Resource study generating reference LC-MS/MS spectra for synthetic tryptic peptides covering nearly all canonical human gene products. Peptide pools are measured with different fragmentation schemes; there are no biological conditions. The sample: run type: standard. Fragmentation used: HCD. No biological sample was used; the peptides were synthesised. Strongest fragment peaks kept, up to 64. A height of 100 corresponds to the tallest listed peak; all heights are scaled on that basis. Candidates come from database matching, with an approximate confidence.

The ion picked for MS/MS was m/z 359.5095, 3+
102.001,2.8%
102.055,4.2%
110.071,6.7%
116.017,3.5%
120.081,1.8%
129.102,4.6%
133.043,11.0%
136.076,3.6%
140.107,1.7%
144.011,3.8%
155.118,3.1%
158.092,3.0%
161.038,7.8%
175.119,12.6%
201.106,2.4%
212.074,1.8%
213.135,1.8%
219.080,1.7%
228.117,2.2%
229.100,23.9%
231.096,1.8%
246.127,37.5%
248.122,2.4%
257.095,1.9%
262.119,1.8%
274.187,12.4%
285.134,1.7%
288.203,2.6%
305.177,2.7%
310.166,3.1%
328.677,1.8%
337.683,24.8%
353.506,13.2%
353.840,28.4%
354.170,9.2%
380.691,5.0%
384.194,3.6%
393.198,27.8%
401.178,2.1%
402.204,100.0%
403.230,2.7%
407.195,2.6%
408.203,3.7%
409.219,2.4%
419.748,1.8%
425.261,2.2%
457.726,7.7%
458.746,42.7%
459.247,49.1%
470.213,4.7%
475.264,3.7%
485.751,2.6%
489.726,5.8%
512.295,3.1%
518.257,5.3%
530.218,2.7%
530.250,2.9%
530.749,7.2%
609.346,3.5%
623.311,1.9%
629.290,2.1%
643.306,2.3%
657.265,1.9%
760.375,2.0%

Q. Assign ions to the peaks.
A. 175.119 (y1), 274.187 (y2), 403.230 (y3), 518.257 (y4), 337.683 (y5 2+), 402.204 (y6 2+), 458.746 (y7 2+), 158.092 (y1-NH3), 328.677 (y5-H2O 2+), 393.198 (y6-H2O 2+), 657.265 (b5-NH3), 133.043 (a1), 246.127 (a2), 353.506 (prec-H2O 3+), 401.178 (internal-ERD), 530.218 (internal-ERDE), 102.055 (imm E), 459.247 (y7 2+ M+1)

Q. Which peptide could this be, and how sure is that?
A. C(+57.02)IERDEVR
Confidence: 0.99
Further peaks fit a co-eluting peptide: HFNAPSHIR [z=3] - 285.134 (b2), 288.203 (y2), 425.261 (y3), 470.213 (b4), 512.295 (y4), 609.346 (y5)